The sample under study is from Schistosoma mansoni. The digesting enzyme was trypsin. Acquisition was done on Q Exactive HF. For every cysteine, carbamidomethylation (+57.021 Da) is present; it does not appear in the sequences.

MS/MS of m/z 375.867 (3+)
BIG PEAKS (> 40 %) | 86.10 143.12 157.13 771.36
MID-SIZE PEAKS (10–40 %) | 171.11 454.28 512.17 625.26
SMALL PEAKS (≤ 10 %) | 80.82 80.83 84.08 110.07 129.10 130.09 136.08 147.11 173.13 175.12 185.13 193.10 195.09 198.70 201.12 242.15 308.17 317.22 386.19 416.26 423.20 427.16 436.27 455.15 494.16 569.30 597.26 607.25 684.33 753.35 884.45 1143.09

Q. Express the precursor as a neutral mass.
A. The neutral mass is 1124.579 Da, from (m/z − 1.00728) × 3.

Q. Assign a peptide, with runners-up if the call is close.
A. GLALSDDHGIK (prob. 99%)

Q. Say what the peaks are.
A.
immonium K-NH3	84.08
immonium L/I	86.10
immonium H	110.07
y1-H2O	129.10
y1-NH3	130.09
a2	143.12
y1	147.11
internal LA-CO	157.13
b2	171.11
internal LS-CO	173.13
internal LA	185.13
internal HG	195.09
internal LS	201.12
b3	242.15
internal HGI	308.17
y3	317.22
y7++	386.19
internal DHGI	423.20
y4-H2O	436.27
y4	454.28
internal SDDH	455.15
y5	569.30
y6	684.33
y7-H2O	753.35
y7	771.36
y8	884.45

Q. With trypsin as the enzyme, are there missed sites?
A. Count: 0.

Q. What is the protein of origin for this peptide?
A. Glycerol-3-phosphate dehydrogenase [NAD(+)] (C4Q5J8), residues 121 to 131 (shared; other genes: 1).

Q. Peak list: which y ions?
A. y1, y3, y4, y5, y6, y7 and y8.